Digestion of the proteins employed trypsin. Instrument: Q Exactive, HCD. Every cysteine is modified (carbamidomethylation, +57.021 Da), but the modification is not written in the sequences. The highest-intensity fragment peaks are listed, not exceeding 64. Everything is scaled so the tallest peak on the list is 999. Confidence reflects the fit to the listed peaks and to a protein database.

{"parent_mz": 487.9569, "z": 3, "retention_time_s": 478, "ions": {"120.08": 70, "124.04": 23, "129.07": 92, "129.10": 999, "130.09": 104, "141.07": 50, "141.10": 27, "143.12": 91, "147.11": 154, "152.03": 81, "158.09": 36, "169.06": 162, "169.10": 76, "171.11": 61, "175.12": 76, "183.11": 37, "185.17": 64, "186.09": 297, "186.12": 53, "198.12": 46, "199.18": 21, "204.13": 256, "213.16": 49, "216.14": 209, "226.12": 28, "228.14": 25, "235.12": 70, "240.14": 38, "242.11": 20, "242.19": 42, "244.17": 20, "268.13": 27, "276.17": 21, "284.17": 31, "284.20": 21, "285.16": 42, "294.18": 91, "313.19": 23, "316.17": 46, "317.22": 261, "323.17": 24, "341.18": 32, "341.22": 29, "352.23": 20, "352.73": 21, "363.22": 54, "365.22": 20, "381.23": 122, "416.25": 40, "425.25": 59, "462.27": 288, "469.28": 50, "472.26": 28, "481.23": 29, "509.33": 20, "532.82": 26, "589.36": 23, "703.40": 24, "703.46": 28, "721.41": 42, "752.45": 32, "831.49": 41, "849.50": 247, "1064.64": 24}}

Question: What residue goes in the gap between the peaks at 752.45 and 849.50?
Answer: It works out to 97.05, which fits proline (P) (residue mass 97.05).

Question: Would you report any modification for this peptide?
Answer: No modifications to list.

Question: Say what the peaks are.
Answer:
y1 147.11
y2 284.17
y3 381.23
y4 509.33
y7 752.45
y8 849.50
y8++ 425.25
y10 1064.64
y10++ 532.82
y11++ 589.36
b2 186.09
b3 285.16
y1-H2O 129.10
y1-NH3 130.09
y3-H2O 363.22
y8-H2O 831.49
y8-H2O++ 416.25
b2-NH3 169.06
b3-NH3 268.13
a2 158.09
int(PGS) 242.11
int(SKP) 313.19
int(PGSV) 341.18
int(QVL) 341.22
int(PGSVK) 469.28

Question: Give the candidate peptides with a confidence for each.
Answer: GQVLSKPGSVKPHK [confident, 99%]

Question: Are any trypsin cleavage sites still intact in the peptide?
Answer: There are none.

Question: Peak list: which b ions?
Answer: b2 and b3.

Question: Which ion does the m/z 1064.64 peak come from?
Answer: At m/z 1064.64: y10, corresponding to the last 10 residues (SKPGSVKPHK), charge 1+.

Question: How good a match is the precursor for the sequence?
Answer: Using the theoretical m/z of 487.9561, one obtains an error of +1.7 ppm.